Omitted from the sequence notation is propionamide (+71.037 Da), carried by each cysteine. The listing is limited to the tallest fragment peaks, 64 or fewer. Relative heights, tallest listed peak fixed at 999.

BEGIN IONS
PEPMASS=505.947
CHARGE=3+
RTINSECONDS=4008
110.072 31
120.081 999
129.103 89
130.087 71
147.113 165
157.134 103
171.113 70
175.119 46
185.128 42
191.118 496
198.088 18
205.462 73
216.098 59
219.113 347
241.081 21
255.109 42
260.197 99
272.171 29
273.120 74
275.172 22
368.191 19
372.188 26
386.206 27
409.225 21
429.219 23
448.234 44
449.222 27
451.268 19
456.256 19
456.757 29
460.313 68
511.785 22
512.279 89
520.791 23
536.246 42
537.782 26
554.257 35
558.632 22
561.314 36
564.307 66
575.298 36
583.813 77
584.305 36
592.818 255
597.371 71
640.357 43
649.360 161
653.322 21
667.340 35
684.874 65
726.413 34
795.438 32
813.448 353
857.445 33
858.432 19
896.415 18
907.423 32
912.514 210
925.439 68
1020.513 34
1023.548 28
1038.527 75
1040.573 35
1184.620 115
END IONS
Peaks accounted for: {"120.081": "imm. F", "191.118": "a2", "813.448": "y7", "219.113": "b2", "592.818": "y11++", "912.514": "y8", "147.113": "y1", "649.360": "y12++", "1184.620": "y11", "157.134": "int. AI-CO", "260.197": "y2", "129.103": "y1-H2O", "512.279": "y9-NH3++", "583.813": "y11-H2O++", "273.120": "int. GSQ", "597.371": "y5", "130.087": "y1-NH3", "171.113": "int. IG", "460.313": "y4", "564.307": "y10++", "684.874": "y13++", "216.098": "int. SQ", "640.357": "y12-H2O++", "185.128": "int. AI", "255.109": "int. GSQ-H2O", "584.305": "y11-NH3++", "1040.573": "y9", "726.413": "y6", "795.438": "y7-H2O", "110.072": "imm. H", "456.757": "y8++", "1023.548": "y9-NH3", "386.206": "int. IGSQ", "372.188": "int. GSQV", "520.791": "y9++", "511.785": "y9-H2O++", "451.268": "int. HSII", "198.088": "int. SQ-H2O"}
Best hit: FAIGSQVSEHSIIK (99%)
PTMs: none; Formula: C68H110N18O21; Cleavages seen: 12 of 13; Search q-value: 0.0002; Protein: DNA replication licensing factor MCM5 (MCM5, P33992); Location: 683-696; Taxon: Homo sapiens; Precursor neutral mass: 1514.819 Da

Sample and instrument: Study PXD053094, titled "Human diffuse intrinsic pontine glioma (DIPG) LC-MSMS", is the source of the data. Organism of origin: Homo sapiens. Sample conditions: material: anti-Flag immunoprecipitate from whole-cell lysate; extract: Flag affinity pull-down, SDS-PAGE gel bands. Digestion: trypsin. Spectra were acquired by HCD fragmentation; the instrument was Q Exactive HF.